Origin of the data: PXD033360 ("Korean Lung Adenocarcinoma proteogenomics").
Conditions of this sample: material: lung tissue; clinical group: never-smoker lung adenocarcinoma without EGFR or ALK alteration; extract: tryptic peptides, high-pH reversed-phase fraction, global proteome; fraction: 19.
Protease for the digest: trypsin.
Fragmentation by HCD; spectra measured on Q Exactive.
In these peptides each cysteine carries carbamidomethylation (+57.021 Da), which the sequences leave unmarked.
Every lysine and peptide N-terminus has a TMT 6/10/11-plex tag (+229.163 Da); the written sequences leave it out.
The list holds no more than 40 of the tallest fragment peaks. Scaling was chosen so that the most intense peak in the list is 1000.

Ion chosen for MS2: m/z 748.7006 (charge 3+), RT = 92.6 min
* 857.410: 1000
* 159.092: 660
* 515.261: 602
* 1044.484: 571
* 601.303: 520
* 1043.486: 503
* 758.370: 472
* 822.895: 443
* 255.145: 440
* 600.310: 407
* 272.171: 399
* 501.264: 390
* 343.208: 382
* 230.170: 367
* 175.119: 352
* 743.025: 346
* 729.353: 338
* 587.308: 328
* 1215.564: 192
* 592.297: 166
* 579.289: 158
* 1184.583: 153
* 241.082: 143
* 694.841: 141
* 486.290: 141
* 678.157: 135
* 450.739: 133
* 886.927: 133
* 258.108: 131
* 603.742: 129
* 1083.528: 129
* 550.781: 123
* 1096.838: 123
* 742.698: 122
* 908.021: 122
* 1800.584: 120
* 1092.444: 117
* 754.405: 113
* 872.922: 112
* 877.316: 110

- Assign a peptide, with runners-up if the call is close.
  QQREEEATWQEQEAPR
Posterior probability: 99%

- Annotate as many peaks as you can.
  159.09: immonium W
175.12: y1
230.17: tag ion
255.15: y2-NH3
258.11: QE internal
272.17: y2
343.21: y3
450.74: b5(2+)
486.29: b2
515.26: b6(2+)
550.78: b7(2+)
592.30: b8-H2O(2+)
600.31: y5
601.30: b8(2+)
729.35: y6
742.70: precursor-H2O(3+)
743.03: precursor-NH3(3+)
754.41: b4-NH3
758.37: b10(2+)
822.90: b11(2+)
857.41: y7
886.93: b12(2+)
1043.49: y8
1044.48: y8 13C
1083.53: b7-NH3
1184.58: b8-NH3
1215.56: y10

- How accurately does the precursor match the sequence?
  Taking 748.6996 as the calculated m/z, the error equals +1.3 ppm.

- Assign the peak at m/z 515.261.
  The peak at m/z 515.261 is b6(2+): the first 6 residues (QQREEE), charge 2+.